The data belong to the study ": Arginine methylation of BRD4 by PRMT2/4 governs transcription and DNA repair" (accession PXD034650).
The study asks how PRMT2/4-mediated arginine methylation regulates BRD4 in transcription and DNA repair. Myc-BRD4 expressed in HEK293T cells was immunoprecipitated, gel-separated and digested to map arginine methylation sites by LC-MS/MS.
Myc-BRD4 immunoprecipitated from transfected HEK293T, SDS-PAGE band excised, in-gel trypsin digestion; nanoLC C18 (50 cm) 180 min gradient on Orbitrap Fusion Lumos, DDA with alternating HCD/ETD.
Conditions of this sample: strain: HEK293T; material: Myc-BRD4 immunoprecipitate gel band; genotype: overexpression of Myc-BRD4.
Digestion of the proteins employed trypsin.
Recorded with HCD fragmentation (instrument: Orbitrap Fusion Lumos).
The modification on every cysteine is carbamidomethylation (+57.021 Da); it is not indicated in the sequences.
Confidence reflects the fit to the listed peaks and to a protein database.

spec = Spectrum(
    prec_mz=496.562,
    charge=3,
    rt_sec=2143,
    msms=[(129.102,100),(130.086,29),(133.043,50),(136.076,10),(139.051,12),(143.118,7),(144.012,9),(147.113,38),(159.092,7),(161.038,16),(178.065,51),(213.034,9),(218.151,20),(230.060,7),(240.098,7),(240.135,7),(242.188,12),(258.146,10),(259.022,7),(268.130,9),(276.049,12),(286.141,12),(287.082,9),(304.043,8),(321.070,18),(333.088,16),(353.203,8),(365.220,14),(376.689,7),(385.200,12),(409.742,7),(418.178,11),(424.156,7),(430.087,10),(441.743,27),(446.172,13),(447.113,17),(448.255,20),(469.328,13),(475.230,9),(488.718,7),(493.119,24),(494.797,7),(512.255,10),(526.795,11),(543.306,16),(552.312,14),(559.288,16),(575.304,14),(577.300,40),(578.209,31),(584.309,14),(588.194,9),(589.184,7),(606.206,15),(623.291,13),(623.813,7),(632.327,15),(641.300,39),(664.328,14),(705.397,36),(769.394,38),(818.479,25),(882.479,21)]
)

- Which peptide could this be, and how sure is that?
    CCS(fo)GILKEM(ox)FAK, 90%

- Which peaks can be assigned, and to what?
  129.102 -> y(1)-H2O+ | 130.086 -> y(1)-NH3+ | 133.043 -> a(1)+ | 147.113 -> y(1)+ | 218.151 -> y(2)+ | 268.130 -> S(fo)GI-H2O internal | 286.141 -> S(fo)GI internal | 321.070 -> b(2)+ | 333.088 -> CS(fo)G internal | 353.203 -> y(6)-CH4SO++ | 365.220 -> y(3)+ | 376.689 -> y(6)-NH3++ | 385.200 -> y(6)++ | 409.742 -> y(7)-CH4SO++ | 424.156 -> EM(ox)F internal | 441.743 -> y(7)++ | 446.172 -> CS(fo)GI internal | 448.255 -> y(4)-CH4SO+ | 475.230 -> precursor-CH4SO+++ | 488.718 -> b(8)++ | 493.119 -> b(4)+ | 494.797 -> y(9)-CH4SO++ | 512.255 -> y(4)+ | 526.795 -> y(9)++ | 552.312 -> y(10)-CH4SO++ | 575.304 -> y(10)-H2O++ | 577.300 -> y(5)-CH4SO+ | 578.209 -> a(5)+ | 584.309 -> y(10)++ | 588.194 -> b(5)-H2O+ | 606.206 -> b(5)+ | 623.291 -> y(5)-H2O+ | 632.327 -> y(11)-CH4SO++ | 641.300 -> y(5)+ | 664.328 -> y(11)++ | 705.397 -> y(6)-CH4SO+ | 769.394 -> y(6)+ | 818.479 -> y(7)-CH4SO+ | 882.479 -> y(7)+

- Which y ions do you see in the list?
  y1, y2, y3, y4, y5, y6, y7, y9, y10 and y11.